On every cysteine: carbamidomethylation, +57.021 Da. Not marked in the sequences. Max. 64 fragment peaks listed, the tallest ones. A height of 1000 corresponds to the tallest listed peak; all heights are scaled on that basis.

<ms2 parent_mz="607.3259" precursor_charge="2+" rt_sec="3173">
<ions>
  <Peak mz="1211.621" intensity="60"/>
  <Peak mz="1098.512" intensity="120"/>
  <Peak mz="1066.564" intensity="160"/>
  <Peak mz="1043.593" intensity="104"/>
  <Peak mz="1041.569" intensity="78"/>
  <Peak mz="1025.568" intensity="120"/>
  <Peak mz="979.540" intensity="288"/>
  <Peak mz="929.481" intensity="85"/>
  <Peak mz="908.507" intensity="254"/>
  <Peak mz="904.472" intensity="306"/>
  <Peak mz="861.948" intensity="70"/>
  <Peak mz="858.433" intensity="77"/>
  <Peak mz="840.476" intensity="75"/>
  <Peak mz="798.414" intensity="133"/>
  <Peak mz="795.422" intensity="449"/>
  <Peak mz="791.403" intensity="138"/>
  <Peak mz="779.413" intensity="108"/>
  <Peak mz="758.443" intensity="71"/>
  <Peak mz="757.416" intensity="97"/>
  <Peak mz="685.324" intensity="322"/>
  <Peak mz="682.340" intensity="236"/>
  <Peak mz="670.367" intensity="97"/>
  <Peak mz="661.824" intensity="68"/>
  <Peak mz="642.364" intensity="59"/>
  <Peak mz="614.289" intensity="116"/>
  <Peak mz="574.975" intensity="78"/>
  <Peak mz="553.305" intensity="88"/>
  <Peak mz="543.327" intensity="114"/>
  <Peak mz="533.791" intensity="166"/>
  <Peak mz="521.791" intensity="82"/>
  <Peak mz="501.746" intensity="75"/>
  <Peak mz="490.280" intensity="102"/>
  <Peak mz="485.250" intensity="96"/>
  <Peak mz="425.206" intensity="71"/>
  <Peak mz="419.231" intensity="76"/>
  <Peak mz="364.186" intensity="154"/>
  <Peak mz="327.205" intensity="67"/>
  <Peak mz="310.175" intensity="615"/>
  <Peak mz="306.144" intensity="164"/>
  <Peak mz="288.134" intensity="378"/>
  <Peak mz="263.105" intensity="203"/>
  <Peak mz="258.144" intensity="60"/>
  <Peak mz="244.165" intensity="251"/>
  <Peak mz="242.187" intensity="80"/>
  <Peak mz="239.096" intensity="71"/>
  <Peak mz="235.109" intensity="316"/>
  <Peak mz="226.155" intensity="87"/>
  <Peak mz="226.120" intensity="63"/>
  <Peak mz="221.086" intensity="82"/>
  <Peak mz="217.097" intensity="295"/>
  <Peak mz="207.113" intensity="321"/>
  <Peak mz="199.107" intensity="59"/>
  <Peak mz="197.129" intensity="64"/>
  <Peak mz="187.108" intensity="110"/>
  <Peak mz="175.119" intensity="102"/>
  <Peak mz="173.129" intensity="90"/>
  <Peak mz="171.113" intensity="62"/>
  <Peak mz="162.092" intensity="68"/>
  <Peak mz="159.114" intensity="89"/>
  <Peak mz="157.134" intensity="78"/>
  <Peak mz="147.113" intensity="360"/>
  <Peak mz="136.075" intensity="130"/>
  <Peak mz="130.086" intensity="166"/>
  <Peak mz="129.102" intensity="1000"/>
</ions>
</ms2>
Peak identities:
147.113 y1 +K
310.175 y2 +Y
425.206 y3 +D
553.305 y4 +K
682.340 y5 +E
795.422 y6 +L
908.507 y7 +L
979.540 y8 +A
490.280 y8^2
1066.564 y9 +S
533.791 y9^2
235.109 b2 +FS
306.144 b3 +A
419.231 b4 +L
904.472 b8
129.102 y1-H2O
130.086 y1-NH3
217.097 b2-H2O
288.134 b3-H2O
207.113 a2
258.144 int EK
136.075 Y immonium
Peptide: FSALLEKDYK
Confidence: 0.99
Molecular formula: C57H88N12O17
Error: -1.5 ppm
Explained intensity: 59%
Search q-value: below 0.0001
Measured neutral mass: 1212.637 Da
Probably mixed in: LKLEQIDGQIAEHNSK, 3+, precursor 608.32. Ions: b2 242.187, y4 485.250, y5 614.289, y6 685.324, y7 798.414, b7 840.476, y10 1098.512

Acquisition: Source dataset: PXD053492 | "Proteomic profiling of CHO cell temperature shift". Sample organism: Cricetulus griseus. Sample details: strain: CHO-K1 (monoclonal antibody producing); material: cells; medium: SFM-II; treatment: temperature shift to 31 °C. Peptides were generated by digestion with trypsin. Precursors were fragmented using HCD; instrument: Orbitrap Eclipse.